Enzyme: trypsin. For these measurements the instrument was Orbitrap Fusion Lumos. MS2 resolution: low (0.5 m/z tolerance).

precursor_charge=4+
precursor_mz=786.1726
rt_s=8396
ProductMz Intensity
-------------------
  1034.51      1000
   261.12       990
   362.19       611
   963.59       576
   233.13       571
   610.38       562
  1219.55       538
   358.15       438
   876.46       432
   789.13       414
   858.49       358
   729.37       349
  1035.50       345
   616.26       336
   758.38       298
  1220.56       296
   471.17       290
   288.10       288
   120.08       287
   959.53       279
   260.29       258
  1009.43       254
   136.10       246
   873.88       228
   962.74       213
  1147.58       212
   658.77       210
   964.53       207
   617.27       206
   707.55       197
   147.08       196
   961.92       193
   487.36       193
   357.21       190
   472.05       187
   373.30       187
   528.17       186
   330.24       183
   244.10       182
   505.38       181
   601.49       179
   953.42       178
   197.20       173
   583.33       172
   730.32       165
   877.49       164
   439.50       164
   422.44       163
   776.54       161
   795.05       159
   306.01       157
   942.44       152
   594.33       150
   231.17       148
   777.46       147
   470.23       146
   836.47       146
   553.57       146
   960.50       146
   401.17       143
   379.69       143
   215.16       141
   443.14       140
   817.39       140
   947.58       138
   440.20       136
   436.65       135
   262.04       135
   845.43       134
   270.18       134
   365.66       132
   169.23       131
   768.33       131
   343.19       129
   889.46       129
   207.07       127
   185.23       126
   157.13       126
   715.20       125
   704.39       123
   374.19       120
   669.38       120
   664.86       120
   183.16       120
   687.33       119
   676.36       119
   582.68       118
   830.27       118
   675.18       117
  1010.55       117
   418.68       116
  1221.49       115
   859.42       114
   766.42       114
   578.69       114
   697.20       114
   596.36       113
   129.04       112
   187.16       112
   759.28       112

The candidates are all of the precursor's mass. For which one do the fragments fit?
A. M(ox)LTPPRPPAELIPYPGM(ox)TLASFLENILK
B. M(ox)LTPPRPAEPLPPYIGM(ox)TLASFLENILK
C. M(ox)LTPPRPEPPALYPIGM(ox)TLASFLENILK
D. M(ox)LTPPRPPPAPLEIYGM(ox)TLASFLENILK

Answer: B
Count of matched b and y ions: 23 for A, 27 for B, 22 for C and 19 for D.

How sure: 0.99
Peak identities: 129.04: y1-H2O, 136.10: imm Y, 147.08: y1, 233.13: a2, 261.12: b2, 362.19: b3, 373.30: y3, 470.23: y4-NH3, 487.36: y4, 505.38: b9++, 610.38: b11++, 616.26: y5, 658.77: b12++, 707.55: b13++, 729.37: y6, 730.32: y6 M+1, 789.13: b14++, 845.43: b15++, 858.49: y7-H2O, 873.88: b16++, 876.46: y7, 877.49: y7 M+1, 947.58: b17++, 961.92: y17++, 963.59: y8, 964.53: y8 M+1, 1009.43: b9, 1010.55: b9 M+1, 1034.51: y9, 1035.50: y9 M+1, 1147.58: y10, 1219.55: b11, 1220.56: b11 M+1